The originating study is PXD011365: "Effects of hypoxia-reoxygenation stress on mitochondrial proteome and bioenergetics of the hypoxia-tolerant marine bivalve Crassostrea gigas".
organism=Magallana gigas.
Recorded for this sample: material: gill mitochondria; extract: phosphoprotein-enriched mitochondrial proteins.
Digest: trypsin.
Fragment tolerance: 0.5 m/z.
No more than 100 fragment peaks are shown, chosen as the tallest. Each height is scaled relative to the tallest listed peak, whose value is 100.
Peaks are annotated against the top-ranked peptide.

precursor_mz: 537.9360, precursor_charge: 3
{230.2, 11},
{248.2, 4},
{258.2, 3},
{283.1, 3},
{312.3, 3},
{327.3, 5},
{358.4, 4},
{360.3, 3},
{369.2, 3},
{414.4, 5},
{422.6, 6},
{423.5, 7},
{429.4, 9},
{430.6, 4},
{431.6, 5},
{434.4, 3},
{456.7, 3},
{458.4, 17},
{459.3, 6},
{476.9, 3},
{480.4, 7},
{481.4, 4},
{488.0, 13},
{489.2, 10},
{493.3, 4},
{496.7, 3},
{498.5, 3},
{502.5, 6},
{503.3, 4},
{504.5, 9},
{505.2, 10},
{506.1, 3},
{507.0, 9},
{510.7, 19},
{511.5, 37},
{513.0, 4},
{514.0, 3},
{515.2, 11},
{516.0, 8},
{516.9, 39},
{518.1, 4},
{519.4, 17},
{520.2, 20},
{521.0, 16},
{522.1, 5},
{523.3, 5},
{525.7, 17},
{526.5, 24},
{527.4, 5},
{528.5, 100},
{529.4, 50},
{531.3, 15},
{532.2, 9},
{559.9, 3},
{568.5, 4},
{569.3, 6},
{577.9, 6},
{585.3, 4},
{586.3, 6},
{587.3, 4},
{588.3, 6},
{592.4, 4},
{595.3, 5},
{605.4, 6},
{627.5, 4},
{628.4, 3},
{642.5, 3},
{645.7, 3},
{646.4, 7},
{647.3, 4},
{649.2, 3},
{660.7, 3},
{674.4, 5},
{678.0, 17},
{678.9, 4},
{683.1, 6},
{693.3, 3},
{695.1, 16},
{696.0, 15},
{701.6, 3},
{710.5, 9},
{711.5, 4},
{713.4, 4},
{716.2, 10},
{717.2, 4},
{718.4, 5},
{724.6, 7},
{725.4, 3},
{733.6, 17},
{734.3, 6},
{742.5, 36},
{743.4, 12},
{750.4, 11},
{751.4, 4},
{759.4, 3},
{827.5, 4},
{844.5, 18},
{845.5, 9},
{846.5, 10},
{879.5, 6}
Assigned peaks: y2 +TK (248.2), y4 +PL (458.4), y6 +YE (750.4), y7 +E (879.5), y11²⁺ (678.0), y12²⁺ +E (742.5), b2 +KE (258.2), b5 +AM(+15.99)E (605.4), y8²⁺ or b8-H2O²⁺ (504.5), y6 M+1 (751.4)
Candidate sequences:
1. KEAM(+15.99)EKEYEPLTK (confidence 99%)
Modifications: oxidation on M4
Precursor error: -0.0 ppm
Bonds covered: 7 of 12
Order taken from the database: A3-E5, Y8-E9, P10-L11, T12-K13